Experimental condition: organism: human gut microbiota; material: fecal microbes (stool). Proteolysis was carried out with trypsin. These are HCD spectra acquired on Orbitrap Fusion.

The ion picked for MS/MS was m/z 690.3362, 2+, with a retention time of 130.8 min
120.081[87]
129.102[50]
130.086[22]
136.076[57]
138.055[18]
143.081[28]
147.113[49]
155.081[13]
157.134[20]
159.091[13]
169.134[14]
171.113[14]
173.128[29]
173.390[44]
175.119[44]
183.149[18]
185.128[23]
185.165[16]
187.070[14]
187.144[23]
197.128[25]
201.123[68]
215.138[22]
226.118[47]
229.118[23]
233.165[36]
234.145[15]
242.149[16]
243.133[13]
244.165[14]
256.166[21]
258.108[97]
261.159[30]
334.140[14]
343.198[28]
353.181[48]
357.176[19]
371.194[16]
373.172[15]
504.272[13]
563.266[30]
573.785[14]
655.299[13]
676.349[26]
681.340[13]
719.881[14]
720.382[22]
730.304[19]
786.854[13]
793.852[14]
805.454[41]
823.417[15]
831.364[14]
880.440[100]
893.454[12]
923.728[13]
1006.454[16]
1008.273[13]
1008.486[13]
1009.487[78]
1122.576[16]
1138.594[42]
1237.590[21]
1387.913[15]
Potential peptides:
* AADIEGFLAEESK (99%)
PTMs: none
Molecular formula: C60H94N14O23
Bond coverage: 9 of 12
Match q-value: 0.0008
Precursor neutral mass: 1378.658 Da
Residues whose order the peaks leave open: A9-E11
Fragment matches:
m/z 120.081: imm F
m/z 129.102: y1-18
m/z 130.086: y1-17
m/z 143.081: b2
m/z 147.113: y1
m/z 234.145: y2
m/z 258.108: b3
m/z 334.140: int. EGF
m/z 343.198: a4
m/z 353.181: b4-18
m/z 371.194: b4
m/z 563.266: y5
m/z 676.349: y6
m/z 823.417: y7
m/z 880.440: y8
m/z 1009.487: y9
m/z 1122.576: y10
m/z 1237.590: y11